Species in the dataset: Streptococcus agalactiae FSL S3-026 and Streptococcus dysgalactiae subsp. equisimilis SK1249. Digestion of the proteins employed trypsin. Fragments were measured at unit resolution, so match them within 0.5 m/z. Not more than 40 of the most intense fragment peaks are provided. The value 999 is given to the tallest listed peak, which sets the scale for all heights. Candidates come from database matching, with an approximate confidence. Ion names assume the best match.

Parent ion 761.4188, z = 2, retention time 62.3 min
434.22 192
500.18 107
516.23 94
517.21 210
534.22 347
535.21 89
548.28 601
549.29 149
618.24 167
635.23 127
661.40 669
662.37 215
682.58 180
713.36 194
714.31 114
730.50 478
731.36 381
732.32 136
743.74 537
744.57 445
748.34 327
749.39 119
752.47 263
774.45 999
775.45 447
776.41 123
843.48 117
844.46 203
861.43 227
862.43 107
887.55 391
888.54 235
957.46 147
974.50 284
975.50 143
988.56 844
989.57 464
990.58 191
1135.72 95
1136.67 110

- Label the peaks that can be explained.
  - 434.22: y4+
- 548.28: y5+ +N
- 661.40: y6+ +I
- 774.45: y7+ +I
- 887.55: y8+ +I
- 988.56: y9+ +T
- 1135.72: y10+ +F
- 682.58: y12++ +NN
- 534.22: b5+
- 635.23: b6+ +T
- 748.34: b7+ +I
- 861.43: b8+ +I
- 974.50: b9+ +I
- 516.23: b5-H2O+
- 517.21: b5-NH3+
- 618.24: b6-NH3+
- 843.48: b8-H2O+
- 844.46: b8-NH3+
- 957.46: b9-NH3+
- 752.47: parent-H2O++
- 535.21: b5+ 13C
- 549.29: y5+ 13C
- 662.37: y6+ 13C
- 749.39: b7+ 13C
- 775.45: y7+ 13C
- 862.43: b8+ 13C
- 888.54: y8+ 13C
- 975.50: b9+ 13C
- 989.57: y9+ 13C

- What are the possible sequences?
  {"GTNNFTIIINSTVK": 0.99}

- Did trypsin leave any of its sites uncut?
  Zero missed sites.

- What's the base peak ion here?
  The ion observed at m/z 774.45 is y7+. It represents the last 7 residues (IINSTVK), charge 1+.

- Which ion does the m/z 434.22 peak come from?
  m/z 434.22 is identified as y4+, representing the last 4 residues (STVK), charge 1+.